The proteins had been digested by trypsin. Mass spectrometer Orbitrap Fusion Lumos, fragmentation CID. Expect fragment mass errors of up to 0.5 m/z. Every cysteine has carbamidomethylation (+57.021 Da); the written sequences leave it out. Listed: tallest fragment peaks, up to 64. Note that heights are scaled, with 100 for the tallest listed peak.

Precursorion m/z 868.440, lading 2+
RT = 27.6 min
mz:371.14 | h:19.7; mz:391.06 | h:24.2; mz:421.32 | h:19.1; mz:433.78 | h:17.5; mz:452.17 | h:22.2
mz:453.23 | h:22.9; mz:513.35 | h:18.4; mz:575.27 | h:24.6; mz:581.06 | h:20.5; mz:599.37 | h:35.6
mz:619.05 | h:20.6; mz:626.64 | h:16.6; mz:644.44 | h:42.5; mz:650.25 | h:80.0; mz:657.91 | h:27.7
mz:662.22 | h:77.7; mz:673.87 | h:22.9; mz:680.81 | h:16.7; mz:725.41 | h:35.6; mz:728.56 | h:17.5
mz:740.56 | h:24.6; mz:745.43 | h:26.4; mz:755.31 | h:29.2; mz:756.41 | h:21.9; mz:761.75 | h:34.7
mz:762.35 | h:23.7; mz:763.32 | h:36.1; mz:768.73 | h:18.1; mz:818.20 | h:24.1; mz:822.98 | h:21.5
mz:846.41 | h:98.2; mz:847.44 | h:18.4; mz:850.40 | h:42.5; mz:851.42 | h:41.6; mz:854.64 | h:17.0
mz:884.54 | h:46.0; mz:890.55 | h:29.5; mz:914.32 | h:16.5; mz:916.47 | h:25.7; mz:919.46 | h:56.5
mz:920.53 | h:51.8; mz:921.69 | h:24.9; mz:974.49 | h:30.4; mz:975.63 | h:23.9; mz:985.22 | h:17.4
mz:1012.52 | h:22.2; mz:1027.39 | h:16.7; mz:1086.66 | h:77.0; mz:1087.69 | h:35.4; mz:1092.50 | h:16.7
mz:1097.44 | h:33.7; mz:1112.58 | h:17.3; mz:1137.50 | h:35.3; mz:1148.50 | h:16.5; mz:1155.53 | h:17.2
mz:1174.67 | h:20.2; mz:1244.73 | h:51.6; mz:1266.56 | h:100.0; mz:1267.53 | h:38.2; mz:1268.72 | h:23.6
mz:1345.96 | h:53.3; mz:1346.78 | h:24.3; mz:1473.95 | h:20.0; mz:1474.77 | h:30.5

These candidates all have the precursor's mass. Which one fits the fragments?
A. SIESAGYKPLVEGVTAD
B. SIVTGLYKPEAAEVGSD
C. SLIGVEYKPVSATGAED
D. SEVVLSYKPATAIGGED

C: SLIGVEYKPVSATGAED.

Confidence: 99%
Fragment annotation: b4+ = 371.14, y4+ = 391.06, b6+ = 599.37, y7+ = 650.25, b7-NH3+ = 745.43, b7+ = 762.35, y9+ = 846.41, y9+ 13C = 847.44, b8+ = 890.55, y10+ = 974.49, y10+ 13C = 975.63, b10+ = 1086.66, b10+ 13C = 1087.69, y11+ = 1137.50, b12+ = 1244.73, y12+ = 1266.56, y12+ 13C = 1267.53, b15+ = 1473.95